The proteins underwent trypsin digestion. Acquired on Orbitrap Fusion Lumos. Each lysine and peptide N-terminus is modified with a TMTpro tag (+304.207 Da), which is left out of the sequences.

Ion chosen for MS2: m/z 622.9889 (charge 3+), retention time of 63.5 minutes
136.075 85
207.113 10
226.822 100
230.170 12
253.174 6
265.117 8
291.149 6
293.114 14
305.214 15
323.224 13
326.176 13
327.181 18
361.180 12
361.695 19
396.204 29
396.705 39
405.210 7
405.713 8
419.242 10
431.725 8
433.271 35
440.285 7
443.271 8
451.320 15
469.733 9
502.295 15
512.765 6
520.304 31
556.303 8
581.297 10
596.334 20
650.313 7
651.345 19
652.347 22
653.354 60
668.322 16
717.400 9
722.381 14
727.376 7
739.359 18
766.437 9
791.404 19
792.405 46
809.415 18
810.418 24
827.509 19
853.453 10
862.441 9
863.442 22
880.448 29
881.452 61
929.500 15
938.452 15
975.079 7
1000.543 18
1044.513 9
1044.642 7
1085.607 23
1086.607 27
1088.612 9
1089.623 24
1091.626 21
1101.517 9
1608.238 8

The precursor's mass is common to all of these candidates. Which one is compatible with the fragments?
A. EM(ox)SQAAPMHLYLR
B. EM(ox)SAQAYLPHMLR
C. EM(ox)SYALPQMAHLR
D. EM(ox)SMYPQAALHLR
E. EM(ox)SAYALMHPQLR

Candidate B, EM(ox)SAQAYLPHMLR. Matched b and y fragment ions: 5 for A, 12 for B, 2 for C, 2 for D and 3 for E.

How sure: very strong, 99%
Peak annotations: y3 419.242; y4 556.303; y5 653.354; y5 2+ 327.181; y6 766.437; y7 929.500; y8 1000.543; b2 581.297; b3 668.322; b4 739.359; b6 938.452; b7 1101.517; b3-H2O 650.313; imm(Y) 136.075; cleaved tag 305.214